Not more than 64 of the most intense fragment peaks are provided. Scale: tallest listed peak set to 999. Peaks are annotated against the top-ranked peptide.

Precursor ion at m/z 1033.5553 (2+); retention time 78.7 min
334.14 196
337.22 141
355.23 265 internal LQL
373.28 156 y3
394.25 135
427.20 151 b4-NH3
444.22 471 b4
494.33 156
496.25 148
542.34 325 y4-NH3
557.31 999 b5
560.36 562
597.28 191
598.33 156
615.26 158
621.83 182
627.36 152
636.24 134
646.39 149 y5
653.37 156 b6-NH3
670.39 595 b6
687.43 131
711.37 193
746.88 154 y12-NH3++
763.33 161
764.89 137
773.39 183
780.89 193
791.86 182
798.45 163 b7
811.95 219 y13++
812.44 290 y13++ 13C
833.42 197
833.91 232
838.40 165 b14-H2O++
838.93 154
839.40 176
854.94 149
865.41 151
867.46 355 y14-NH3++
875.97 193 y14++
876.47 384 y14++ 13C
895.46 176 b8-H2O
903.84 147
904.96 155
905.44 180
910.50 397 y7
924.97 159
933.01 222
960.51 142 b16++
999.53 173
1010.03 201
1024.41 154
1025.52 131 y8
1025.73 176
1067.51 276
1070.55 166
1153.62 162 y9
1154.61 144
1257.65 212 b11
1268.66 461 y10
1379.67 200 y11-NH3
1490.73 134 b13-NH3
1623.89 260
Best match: AMLQLLQDKDTYSWLLK - very strong, 99%
Modifications: none | Calculated mass: 2065.0918 Da | Error: +2.1 ppm | Share of listed intensity explained: 51% | Cleavages seen: 12 of 16 | Protein: Interferon-induced GTP-binding protein Mx1 (MX1, P20591) | Position in protein: 615-631 | Organism: Homo sapiens | Neutral mass: 2065.096 Da | Order taken from the database: A1-L3, S13-W14

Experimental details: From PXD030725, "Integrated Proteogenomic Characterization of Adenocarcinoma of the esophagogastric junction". The sample was sourced from Homo sapiens. Recorded for this sample: material: esophagogastric junction tissue. Protease used: trypsin. Source instrument: autoflex.